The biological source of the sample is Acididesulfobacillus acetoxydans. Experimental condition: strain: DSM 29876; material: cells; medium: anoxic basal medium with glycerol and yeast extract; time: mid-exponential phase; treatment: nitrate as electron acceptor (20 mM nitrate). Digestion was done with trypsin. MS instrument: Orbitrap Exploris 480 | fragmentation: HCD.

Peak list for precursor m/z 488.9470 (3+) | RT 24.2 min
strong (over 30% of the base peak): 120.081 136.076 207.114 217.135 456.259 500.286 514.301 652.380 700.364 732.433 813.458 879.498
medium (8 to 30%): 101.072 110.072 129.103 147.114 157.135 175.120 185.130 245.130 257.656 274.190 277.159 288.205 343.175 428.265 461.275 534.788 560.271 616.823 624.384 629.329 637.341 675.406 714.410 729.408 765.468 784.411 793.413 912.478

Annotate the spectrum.
175.120: y1, 288.205: y2, 514.301: y4, 257.656: y4++, 629.329: y5, 700.364: y6, 813.458: y7, 343.175: b3, 456.259: b4, 277.159: b5++, 652.380: b6, 765.468: b7, 637.341: b12-NH3++, 428.265: a4, 624.384: a6, 157.135: internal LA-CO, 185.130: internal LA

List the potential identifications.
RGEIPVLADPELR (0.99)

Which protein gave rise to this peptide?
Selenium-dependent molybdenum hydroxylase system protein, YqeB (DEACI_0991, A0A8S0W765), residues 336 to 348.

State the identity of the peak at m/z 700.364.
m/z 700.364 represents y6, namely the last 6 residues (ADPELR), charge 1+.